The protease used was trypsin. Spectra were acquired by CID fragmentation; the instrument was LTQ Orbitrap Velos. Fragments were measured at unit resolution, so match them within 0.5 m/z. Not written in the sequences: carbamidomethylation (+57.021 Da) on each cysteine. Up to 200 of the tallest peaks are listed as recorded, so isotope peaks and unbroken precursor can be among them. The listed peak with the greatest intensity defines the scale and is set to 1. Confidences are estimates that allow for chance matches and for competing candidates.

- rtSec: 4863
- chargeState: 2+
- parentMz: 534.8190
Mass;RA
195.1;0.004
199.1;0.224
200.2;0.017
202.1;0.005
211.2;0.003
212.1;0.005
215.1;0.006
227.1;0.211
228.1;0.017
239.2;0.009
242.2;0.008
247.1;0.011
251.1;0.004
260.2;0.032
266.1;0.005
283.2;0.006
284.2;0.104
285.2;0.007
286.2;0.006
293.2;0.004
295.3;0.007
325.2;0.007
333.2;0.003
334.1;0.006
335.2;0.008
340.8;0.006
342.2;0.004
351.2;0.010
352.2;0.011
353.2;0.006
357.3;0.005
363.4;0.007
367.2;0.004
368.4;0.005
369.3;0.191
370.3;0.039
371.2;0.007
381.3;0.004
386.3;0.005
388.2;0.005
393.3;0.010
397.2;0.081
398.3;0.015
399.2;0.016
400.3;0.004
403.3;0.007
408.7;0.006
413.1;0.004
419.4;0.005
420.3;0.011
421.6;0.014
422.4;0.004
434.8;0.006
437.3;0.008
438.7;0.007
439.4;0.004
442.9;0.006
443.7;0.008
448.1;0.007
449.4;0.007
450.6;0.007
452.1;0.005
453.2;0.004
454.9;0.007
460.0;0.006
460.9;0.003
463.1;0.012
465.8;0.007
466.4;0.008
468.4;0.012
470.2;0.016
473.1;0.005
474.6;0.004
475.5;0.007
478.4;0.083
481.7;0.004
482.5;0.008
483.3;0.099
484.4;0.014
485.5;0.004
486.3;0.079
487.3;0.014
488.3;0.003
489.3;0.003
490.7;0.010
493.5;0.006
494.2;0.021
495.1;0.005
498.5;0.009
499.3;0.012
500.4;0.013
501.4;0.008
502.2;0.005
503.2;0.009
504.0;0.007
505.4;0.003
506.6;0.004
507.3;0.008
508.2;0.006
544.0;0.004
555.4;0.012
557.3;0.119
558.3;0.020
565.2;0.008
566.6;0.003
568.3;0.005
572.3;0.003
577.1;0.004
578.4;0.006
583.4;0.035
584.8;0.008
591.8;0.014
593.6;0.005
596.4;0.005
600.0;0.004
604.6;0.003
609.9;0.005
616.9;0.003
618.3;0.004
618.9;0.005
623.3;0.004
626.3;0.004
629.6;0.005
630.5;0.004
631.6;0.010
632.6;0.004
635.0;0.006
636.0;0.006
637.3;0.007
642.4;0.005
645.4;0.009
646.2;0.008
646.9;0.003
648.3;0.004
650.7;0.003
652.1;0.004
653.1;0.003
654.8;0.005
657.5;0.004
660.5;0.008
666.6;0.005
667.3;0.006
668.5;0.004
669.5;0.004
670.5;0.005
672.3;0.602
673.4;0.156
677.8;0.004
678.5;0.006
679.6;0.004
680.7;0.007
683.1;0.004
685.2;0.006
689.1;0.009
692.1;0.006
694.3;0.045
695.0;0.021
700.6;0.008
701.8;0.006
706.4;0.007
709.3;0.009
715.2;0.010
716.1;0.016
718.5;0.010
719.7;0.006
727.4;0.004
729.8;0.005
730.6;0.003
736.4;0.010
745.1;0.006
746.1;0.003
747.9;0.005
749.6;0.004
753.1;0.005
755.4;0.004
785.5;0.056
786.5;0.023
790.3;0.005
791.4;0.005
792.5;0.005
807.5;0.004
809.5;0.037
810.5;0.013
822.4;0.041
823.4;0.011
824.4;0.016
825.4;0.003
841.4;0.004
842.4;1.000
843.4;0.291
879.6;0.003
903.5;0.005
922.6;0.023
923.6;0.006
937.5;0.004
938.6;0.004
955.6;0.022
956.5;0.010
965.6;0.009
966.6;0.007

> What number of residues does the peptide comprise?
It has 10 residues.

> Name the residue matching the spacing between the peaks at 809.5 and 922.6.
The two peaks differ by 113.1; this matches leucine or isoleucine (L/I), residue mass 113.1.

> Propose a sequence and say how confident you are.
{"LLGIDAPELK": 0.99}

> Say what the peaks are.
y2 260.2
y4 486.3
y5 557.3
y6 672.3
y7 785.5
y8 842.4
y9 955.6
y9++ 478.4
b2 227.1
b3 284.2
b4 397.2
b6 583.4
b8 809.5
b9 922.6
b5-H2O 494.2
a2 199.1
a4 369.3
b4 13C 398.3
y4 13C 487.3
b5-H2O 13C 495.1
y5 13C 558.3
y6 13C 673.4
y7 13C 786.5
b8 13C 810.5
y8 13C 843.4
b9 13C 923.6
y9 13C 956.5

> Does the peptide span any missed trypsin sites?
None present.

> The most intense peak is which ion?
That peak, m/z 842.4, is y8: the last 8 residues (GIDAPELK), charge 1+.

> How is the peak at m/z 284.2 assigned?
The annotation at m/z 284.2 is b3, which stands for the first 3 residues (LLG), charge 1+.

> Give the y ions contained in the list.
y2, y4, y5, y6, y7, y8 and y9.